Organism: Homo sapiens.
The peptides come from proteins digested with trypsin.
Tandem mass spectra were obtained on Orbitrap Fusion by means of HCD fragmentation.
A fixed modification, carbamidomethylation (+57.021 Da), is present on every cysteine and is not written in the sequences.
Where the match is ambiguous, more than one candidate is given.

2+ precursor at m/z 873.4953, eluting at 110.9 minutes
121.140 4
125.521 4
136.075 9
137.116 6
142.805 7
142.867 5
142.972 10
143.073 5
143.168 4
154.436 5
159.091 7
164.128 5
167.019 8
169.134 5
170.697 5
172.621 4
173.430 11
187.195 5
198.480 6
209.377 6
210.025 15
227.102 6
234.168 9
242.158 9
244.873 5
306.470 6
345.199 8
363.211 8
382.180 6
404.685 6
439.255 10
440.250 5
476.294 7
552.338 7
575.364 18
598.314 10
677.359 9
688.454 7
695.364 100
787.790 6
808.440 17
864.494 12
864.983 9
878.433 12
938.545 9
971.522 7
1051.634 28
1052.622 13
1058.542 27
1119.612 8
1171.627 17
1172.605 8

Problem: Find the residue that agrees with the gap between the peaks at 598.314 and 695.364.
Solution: Between the peaks lies a gap of 97.050, matching proline (P), for which the residue mass is 97.053.

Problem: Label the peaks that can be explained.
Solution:
695.364,y7
1051.634,b9
1058.542,y10
575.364,b5
1171.627,y11
808.440,y8
864.494,precursor-H2O++
598.314,y6
439.255,internal PELV
938.545,b8
677.359,y7-H2O
136.075,Y immonium
242.158,y2
234.168,b2
864.983,precursor-NH3++
345.199,b3-H2O
363.211,b3
688.454,b6
971.522,y9
476.294,b4
552.338,internal PELVI
227.102,internal PE
137.116,y1-H2O

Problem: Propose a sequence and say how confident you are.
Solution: K[Label:13C(6)15N(2)]PELVISYLPPGMASK[Label:13C(6)15N(2)]
ID confidence: 0.99

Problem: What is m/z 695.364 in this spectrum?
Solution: Identity of m/z 695.364: y7 - the last 7 residues (PPGMASK), charge 1+.

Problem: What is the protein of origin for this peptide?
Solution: General transcription factor II-I (GTF2I, P78347), residues 645 to 660.

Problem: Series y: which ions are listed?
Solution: y2, y6, y7, y8, y9, y10 and y11.